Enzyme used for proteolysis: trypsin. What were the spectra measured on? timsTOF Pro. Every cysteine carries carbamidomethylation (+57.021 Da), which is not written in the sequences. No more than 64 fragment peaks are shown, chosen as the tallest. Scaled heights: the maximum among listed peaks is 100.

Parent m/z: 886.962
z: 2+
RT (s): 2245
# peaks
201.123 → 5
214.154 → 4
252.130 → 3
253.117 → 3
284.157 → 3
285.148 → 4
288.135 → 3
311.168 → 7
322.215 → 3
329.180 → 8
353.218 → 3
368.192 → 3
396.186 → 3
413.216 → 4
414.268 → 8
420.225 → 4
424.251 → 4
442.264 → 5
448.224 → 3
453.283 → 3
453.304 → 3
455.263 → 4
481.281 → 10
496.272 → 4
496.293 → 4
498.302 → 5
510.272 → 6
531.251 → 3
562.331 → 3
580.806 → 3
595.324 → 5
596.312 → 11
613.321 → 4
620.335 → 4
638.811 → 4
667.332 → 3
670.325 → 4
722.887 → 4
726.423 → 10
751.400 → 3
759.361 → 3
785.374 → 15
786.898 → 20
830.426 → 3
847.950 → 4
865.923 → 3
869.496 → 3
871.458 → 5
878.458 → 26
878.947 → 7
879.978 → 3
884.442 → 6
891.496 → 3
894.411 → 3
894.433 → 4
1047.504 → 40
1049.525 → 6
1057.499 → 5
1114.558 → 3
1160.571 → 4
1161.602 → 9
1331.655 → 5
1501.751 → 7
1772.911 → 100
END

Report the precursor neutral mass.
The expression (m/z − 1.00728) × 2 evaluates to 1771.909 Da.

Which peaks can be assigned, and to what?
496.29 = y4; 785.37 = y6 +CE; 884.44 = y7 +V; 1047.50 = y8 +Y; 1160.57 = y9 +I; 580.81 = y9^2; 1331.66 = y11 +GN; 1501.75 = y13 +GL; 786.90 = y14^2 +A; 201.12 = b2 +TV; 329.18 = b4 +AG; 442.26 = b5 +L; 613.32 = b7 +GN; 726.42 = b8 +I; 311.17 = b4-18; 424.25 = b5-18; 481.28 = b6-18; 595.32 = b7-18; 596.31 = b7-17; 871.46 = b9-18; 414.27 = a5; 878.46 = prec-17^2; 1772.91 = prec

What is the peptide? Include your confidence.
TVAGLGNIYVCEALHR 99%